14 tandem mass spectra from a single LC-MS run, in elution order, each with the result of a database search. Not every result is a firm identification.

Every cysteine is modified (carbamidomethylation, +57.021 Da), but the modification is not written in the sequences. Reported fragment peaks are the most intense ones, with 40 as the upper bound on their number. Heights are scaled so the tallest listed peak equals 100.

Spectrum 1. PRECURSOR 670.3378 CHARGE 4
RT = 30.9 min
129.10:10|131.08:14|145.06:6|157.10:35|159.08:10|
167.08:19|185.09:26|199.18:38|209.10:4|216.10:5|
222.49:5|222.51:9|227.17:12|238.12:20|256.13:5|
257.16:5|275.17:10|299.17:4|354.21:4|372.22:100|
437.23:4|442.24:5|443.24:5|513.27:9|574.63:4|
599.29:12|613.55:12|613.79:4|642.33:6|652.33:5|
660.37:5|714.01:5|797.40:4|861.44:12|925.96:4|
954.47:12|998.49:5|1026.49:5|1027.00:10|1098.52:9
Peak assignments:
- 275.17: y2 +QK
- 513.27: y4 +TH
- 797.40: y13^2
- 861.44: y15^2 +GA
- 574.63: y15^3
- 925.96: y16^2 +E
- 954.47: y17^2 +G
- 1026.49: y19^2 +GS
- 1098.52: y21^2 +GS
- 613.55: y24^4 +PSA
- 227.17: b2 +LL
- 129.10: y1-H2O
- 257.16: y2-H2O
- 199.18: a2
- 216.10: int(SAG)
- 238.12: int(PSA-H2O)
- 256.13: int(PSA)
- 299.17: int(GAGL)
- 613.79: y24^4 13C
- 1027.00: y19^2 13C
Best hit: LLPSAGSGSGEGAGLRPYQTHQTHQK with an M+1 precursor
Certainty: 90%
Cleavages seen: 9 of 25 | Order not fixed by the main ion series: P3-A5, G6-S7, G8-S9, G12-A13, G14-Q22, T23-H24, Q25-K26

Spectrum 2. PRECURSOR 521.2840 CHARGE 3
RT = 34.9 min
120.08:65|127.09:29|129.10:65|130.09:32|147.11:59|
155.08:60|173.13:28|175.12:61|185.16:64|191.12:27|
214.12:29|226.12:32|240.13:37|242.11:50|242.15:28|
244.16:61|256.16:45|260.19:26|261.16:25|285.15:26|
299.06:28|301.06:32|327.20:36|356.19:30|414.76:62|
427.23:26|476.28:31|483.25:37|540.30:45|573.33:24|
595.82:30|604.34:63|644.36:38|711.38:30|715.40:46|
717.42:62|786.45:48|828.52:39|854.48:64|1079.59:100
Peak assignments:
- 175.12: y1 +R
- 476.28: y4 +STI
- 604.34: y5 +Q
- 717.42: y6 +L
- 854.48: y7 +H
- 1079.59: y9 +PQ
- 540.30: y9^2
- 155.08: b2 +PG
- 242.11: b3 +S
- 483.25: b5 +LQ
- 127.09: a2
- 214.12: a3
Best hit: PGSLQPQHLQSTIR
Certainty: 99%
Cleavages seen: 8 of 13 | Order not fixed by the main ion series: P1-G2, L4-Q5, P6-Q7, S11-I13

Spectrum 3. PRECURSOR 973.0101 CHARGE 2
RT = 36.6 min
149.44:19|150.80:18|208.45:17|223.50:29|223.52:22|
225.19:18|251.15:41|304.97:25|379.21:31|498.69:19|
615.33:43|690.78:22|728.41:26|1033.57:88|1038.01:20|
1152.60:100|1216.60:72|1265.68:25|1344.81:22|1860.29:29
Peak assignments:
- 1216.60: y12
- 251.15: b2 +IH
- 379.21: b3 +Q
- 615.33: b5 +HV
- 728.41: b6 +L
- 1152.60: y12-CH4SO
Best hit: IHQHVLPQGQGM(ox)LSGIGR with an M+1 precursor
Certainty: 60%

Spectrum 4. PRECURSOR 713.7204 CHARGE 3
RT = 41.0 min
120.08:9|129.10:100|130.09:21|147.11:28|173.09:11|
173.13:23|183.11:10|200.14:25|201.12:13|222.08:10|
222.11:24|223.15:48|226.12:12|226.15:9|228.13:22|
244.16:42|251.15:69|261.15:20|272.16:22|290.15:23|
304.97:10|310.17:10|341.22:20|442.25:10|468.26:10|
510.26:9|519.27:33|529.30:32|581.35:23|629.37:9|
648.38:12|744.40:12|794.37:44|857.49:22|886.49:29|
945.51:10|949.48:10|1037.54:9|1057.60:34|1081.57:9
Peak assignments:
- 147.11: y1 +K
- 261.15: y2 +N
- 310.17: y6^2
- 886.49: y9 +PGI
- 251.15: b2 +HL
- 648.38: b6
- 129.10: y1-H2O
- 130.09: y1-NH3
- 945.51: b9-CH4SO
- 223.15: a2
- 272.16: int(GIT)
Best hit: HLIGQVM(ox)VDKNPGITSAVNK with an M+2 precursor
Certainty: 80%

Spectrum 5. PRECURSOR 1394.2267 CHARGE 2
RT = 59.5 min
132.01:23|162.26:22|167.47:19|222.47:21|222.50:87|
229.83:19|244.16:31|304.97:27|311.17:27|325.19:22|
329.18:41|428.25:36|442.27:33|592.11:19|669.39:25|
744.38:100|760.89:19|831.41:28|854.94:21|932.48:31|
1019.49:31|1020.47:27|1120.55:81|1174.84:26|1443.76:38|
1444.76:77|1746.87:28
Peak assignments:
- 244.16: y2 +PK
- 744.38: y8
- 831.41: y9 +S
- 932.48: y10 +T
- 1019.49: y11 +S
- 1120.55: y12 +T
- 1443.76: y15 +PLI
- 442.27: b5
- 669.39: b7 +VQ
- 329.18: int(SAVA)
- 1444.76: y15 13C
Best hit: ISAVAVQSVNAGTGSPLITSTSPASASSPK with an M+2 precursor
Certainty: 90%
Cleavages seen: 9 of 29 | Order not fixed by the main ion series: I1-A5, V6-Q7, S8-S15, P16-I18, P23-S28, P29-K30

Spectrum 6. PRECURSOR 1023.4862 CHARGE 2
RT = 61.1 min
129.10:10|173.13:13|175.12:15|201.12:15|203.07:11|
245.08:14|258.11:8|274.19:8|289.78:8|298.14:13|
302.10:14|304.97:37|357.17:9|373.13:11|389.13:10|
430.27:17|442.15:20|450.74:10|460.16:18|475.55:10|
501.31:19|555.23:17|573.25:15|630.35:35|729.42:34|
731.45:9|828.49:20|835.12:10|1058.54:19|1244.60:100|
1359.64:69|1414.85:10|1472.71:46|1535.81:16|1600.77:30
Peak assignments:
- 175.12: y1 +R
- 274.19: y2 +V
- 430.27: y4 +GV
- 501.31: y5 +A
- 630.35: y6 +E
- 729.42: y7 +V
- 828.49: y8 +V
- 1058.54: y10 +DD
- 1244.60: y12 +GE
- 1359.64: y13 +D
- 1472.71: y14 +L
- 1600.77: y16 +GA
- 201.12: b2 +LS
- 573.25: b6
- 298.14: b3-H2O
- 555.23: b6-H2O
- 173.13: a2
- 203.07: int(SD)
- 245.08: int(DE)
- 258.11: int(EGA)
- 302.10: int(DEG)
- 357.17: int(GALD)
- 373.13: int(DEGA)
- 389.13: int(SDEG)
Best hit: LSDEGALDGEDDVVEAGVVR with an M+1 precursor
Certainty: 99%
Cleavages seen: 13 of 19 | Order not fixed by the main ion series: L1-S2, D3-E4, G5-A6, G9-E10, G17-V18

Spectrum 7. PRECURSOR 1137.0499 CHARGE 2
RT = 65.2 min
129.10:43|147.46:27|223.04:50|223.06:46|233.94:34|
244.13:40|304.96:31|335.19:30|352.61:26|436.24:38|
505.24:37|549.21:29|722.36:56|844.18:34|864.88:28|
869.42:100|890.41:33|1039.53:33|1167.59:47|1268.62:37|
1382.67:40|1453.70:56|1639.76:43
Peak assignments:
- 335.19: y3 +TSK
- 436.24: y4 +T
- 722.36: y7 +GTQ
- 869.42: y8 +F
- 1039.53: y10 +AV
- 1167.59: y12 +GA
- 1268.62: y13 +T
- 1382.67: y14 +N
- 1453.70: y15 +A
- 244.13: b2 +DK
- 505.24: b4 +NF
- 890.41: b7 +QWA
- 129.10: y1-H2O
Best hit: DKNFQWANTGAAVFGTQTTSK with an M+1 precursor
Certainty: 99%
Cleavages seen: 11 of 20 | Order not fixed by the main ion series: D1-K2, N3-F4, Q5-W6, G10-A11, A12-V13, G15-Q17, T19-K21

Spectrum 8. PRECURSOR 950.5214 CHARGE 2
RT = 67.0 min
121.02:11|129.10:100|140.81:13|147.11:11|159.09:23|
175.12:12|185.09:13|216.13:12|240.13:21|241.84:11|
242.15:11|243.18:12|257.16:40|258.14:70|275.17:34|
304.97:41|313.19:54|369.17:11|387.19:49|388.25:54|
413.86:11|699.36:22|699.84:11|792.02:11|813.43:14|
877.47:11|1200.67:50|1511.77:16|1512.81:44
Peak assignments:
- 147.11: y1 +K
- 275.17: y2 +Q
- 388.25: y3 +I
- 1200.67: y10
- 258.14: b2 +KE
- 387.19: b3 +E
- 699.36: b6 +PSK
- 1511.77: b13
- 129.10: y1-H2O
- 257.16: y2-H2O
- 877.47: y15-NH3^2
- 240.13: b2-H2O
- 369.17: b3-H2O
- 185.09: int(PS)
- 216.13: int(SK)
- 242.15: int(IQ)
- 313.19: int(PSK)
- 159.09: Imm-W
Best hit: KEEPSKPATLMWLIQK with an M+1 precursor
Certainty: 90%
Cleavages seen: 6 of 15 | Order not fixed by the main ion series: K1-E2, P4-K6, P7-L13

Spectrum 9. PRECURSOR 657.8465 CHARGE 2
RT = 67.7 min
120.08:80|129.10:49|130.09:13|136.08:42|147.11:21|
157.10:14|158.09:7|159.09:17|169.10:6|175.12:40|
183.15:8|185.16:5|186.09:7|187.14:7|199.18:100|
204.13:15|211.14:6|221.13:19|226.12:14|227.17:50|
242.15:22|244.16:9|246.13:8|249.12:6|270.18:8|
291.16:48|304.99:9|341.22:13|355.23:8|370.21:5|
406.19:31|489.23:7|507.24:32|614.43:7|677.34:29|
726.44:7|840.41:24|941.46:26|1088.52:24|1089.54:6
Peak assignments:
- 147.11: y1 +K
- 204.13: y2 +G
- 291.16: y3 +S
- 406.19: y4 +N(deam)
- 507.24: y5 +T
- 677.34: y7 +GL
- 840.41: y8 +Y
- 941.46: y9 +T
- 1088.52: y10 +F
- 227.17: b2 +LI
- 129.10: y1-H2O
- 130.09: y1-NH3
- 489.23: y5-H2O
- 199.18: a2
- 221.13: int(FT-CO)
- 249.12: int(FT)
- 120.08: Imm-F
- 136.08: Imm-Y
Best hit: LIFTYGLTN(deam)SGK
Certainty: 99%
Cleavages seen: 9 of 11 | Order not fixed by the main ion series: G6-L7

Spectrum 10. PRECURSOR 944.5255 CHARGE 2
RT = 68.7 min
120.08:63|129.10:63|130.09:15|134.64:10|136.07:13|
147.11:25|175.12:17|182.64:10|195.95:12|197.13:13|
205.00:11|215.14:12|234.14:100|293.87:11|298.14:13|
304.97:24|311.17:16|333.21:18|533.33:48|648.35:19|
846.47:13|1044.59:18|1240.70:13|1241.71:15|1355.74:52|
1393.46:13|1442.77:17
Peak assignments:
- 147.11: y1 +K
- 234.14: y2 +S
- 333.21: y3 +V
- 533.33: y5 +SL
- 648.35: y6 +N(deam)
- 846.47: b8
- 1044.59: b10 +PT
- 1240.70: b12 +PV
- 1355.74: b13 +N(deam)
- 1442.77: b14 +S
- 129.10: y1-H2O
- 130.09: y1-NH3
- 197.13: int(PV)
- 215.14: int(IT)
- 120.08: Imm-F
Best hit: GLFSAITRPTPVN(deam)SLVSK
Certainty: 90%
Cleavages seen: 8 of 17 | Order not fixed by the main ion series: G1-R8, P9-T10, P11-V12

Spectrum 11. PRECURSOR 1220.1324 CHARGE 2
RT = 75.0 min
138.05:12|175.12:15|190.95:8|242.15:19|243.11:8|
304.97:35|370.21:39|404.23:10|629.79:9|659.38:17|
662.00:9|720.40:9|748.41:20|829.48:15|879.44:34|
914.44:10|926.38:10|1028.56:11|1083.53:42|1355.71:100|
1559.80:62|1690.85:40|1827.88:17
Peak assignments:
- 175.12: y1 +R
- 404.23: y4 +ATG
- 659.38: y7 +ALA
- 829.48: y9 +AV
- 1028.56: y11 +QA
- 1355.71: y14 +PTE
- 1559.80: y16 +GF
- 1690.85: y17 +M
- 1827.88: y18 +H
- 242.15: b2 +LQ
- 370.21: b3 +Q
- 748.41: b6 +LQH
- 879.44: b7 +M
- 1083.53: b9 +GF
Best hit: LQQLQHMGFPTEQAAVALAATGR with an M+1 precursor
Certainty: 90%
Cleavages seen: 11 of 22 | Order not fixed by the main ion series: L1-Q2, L4-Q5, G8-F9, P10-E12, Q13-A14, A15-V16, A17-A19, A20-G22

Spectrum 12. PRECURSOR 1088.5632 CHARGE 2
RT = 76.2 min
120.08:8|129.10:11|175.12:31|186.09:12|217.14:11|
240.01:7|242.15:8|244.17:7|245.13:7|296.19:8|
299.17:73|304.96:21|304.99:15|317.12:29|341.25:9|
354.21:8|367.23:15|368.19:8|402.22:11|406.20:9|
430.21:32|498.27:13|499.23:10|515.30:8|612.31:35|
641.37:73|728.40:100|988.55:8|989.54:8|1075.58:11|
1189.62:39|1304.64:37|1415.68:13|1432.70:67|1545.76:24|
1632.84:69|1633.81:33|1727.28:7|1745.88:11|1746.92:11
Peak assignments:
- 175.12: y1 +R
- 641.37: y5
- 728.40: y6 +S
- 988.55: y8 +FI
- 1075.58: y9 +S
- 1189.62: y10 +N
- 1304.64: y11 +D
- 1432.70: y12 +Q
- 1545.76: y13 +I
- 1632.84: y14 +S
- 1745.88: y15 +L
- 299.17: b3 +IGQ
- 430.21: b4 +M
- 1415.68: y12-NH3
- 612.31: b6-H2O
- 402.22: a4
- 186.09: int(GQ)
- 242.15: int(IQ)
- 317.12: int(GQM)
- 120.08: Imm-F
Best hit: IGQMLSIQDNSFISPQLQR with an M+1 precursor
Certainty: 99%
Cleavages seen: 12 of 18 | Order not fixed by the main ion series: I1-Q3, F12-I13, P15-Q18

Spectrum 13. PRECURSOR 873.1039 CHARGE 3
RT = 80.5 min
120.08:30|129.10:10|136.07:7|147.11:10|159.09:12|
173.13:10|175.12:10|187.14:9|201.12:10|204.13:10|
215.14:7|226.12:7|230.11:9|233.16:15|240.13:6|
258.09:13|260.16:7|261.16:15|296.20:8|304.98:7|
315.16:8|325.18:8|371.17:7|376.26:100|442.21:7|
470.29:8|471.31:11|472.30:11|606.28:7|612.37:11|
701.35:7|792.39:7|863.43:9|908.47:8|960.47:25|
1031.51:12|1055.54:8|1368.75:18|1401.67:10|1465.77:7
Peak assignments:
- 147.11: y1 +K
- 960.47: y9
- 1031.51: y10 +A
- 1401.67: y13 +PCL
- 701.35: y13^2
- 201.12: b2 +SL
- 315.16: b3 +N
- 606.28: b6 +FGS
- 129.10: y1-H2O
- 173.13: a2
- 226.12: int(PGA)
- 325.18: int(PGAV)
- 371.17: int(PCL)
- 120.08: Imm-F
- 159.09: Imm-W
Best hit: SLNFGSLPGAVTAPCLAPTGVSWADK with an M+1 precursor
Certainty: 90%
Cleavages seen: 7 of 25 | Order not fixed by the main ion series: S1-L2, F4-S6, L7-A13, P14-L16, P18-D25

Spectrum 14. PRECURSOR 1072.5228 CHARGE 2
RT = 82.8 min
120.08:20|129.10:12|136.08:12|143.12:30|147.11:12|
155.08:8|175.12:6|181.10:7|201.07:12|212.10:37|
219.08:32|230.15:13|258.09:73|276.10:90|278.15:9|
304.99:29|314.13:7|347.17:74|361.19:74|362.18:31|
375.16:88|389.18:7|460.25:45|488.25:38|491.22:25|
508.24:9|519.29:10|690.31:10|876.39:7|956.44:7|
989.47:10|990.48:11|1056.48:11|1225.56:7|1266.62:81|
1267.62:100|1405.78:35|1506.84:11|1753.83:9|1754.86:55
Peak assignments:
- 147.11: y1 +K
- 278.15: y2 +M
- 519.29: y4 +QI
- 1056.48: y8
- 1266.62: y10 +PL
- 1753.83: y15
- 219.08: b2 +MS
- 276.10: b3 +G
- 389.18: b4 +I
- 129.10: y1-H2O
- 201.07: b2-H2O
- 258.09: b3-H2O
- 361.19: a4
- 212.10: int(PGG)
- 375.16: int(PGGY)
- 488.25: int(PGGYL)
- 120.08: Imm-F
- 136.08: Imm-Y
- 1267.62: y10 13C
Best hit: MSGIPGGYLPLTECFQIMK with an M+2 precursor
Certainty: 90%
Cleavages seen: 8 of 18 | Order not fixed by the main ion series: M1-S2, P5-L9, P10-L11, T12-F15, Q16-I17

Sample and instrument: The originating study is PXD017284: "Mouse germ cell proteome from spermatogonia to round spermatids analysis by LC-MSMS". In terms of species, the sample is from Mus musculus. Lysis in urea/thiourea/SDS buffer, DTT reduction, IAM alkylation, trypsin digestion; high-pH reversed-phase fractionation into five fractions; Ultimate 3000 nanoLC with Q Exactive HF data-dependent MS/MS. Sample conditions: material: male germ cells; fraction: fraction 5. The digestion used trypsin. Run on Q Exactive HF, fragmented with HCD.